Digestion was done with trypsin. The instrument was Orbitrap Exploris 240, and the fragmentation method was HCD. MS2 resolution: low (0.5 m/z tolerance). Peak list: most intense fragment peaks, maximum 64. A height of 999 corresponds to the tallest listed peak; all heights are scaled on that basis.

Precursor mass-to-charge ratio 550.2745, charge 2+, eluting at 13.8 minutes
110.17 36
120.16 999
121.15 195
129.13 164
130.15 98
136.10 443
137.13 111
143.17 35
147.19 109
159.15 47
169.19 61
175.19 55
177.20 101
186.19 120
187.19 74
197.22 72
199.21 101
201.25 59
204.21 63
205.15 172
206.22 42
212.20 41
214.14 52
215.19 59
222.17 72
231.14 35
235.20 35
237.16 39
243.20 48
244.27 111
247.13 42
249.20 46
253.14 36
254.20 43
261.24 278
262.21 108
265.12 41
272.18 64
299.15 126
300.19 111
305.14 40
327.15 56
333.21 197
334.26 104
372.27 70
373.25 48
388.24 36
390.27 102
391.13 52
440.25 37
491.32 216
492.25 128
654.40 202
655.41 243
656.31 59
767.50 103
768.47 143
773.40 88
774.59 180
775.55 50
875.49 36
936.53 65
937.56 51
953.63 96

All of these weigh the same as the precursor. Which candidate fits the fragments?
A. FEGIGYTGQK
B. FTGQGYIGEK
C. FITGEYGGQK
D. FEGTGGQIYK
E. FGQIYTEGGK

FGQIYTEGGK, candidate E. Matching b and y ions: 6 for A, 8 for B, 4 for C, 6 for D and 10 for E.

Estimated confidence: 99%
Assignments: 147.19: y1 +K | 204.21: y2 +G | 261.24: y3 +G | 390.27: y4 +E | 491.32: y5 +T | 654.40: y6 +Y | 767.50: y7 +I | 205.15: b2 +FG | 333.21: b3 +Q | 953.63: b9 | 129.13: y1-H2O | 186.19: y2-H2O | 243.20: y3-H2O | 244.27: y3-NH3 | 372.27: y4-H2O | 936.53: b9-NH3 | 177.20: a2 | 305.14: a3 | 136.10: Y immonium